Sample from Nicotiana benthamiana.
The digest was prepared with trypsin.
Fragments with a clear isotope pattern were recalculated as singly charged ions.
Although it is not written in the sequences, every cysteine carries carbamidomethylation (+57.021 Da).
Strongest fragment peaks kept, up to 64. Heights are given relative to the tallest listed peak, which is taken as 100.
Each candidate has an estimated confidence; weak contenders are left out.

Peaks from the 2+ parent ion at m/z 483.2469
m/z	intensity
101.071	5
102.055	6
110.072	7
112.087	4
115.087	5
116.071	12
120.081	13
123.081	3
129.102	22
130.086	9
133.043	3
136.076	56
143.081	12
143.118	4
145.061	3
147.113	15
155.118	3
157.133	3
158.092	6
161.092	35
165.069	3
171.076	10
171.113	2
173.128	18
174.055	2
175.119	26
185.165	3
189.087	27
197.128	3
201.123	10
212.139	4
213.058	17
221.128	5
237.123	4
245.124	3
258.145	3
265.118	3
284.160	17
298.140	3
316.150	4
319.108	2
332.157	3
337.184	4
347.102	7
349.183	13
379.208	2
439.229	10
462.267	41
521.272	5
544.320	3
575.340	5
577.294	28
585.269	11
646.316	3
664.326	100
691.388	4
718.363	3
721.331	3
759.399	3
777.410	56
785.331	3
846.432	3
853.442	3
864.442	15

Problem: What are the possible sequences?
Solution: TSLSDLSSR
ID confidence: 99%
Runners-up: none

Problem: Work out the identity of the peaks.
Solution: 112.087: imm. R-NH3, 158.092: y1-NH3, 161.092: a2, 171.076: b2-H2O, 173.128: internal-SL-CO, 175.119: y1, 189.087: b2, 201.123: internal-SL, 245.124: y2-NH3, 284.160: b3-H2O, 298.140: internal-LSD-H2O, 316.150: internal-LSD, 332.157: y3-NH3, 349.183: y3, 462.267: y4, 577.294: y5, 646.316: y6-H2O, 664.326: y6, 759.399: y7-H2O, 777.410: y7, 846.432: y8-H2O, 864.442: y8

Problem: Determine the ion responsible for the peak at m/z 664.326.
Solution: That's y6 at m/z 664.326, in other words the last 6 residues (SDLSSR), charge 1+.

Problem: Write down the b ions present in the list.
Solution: b2.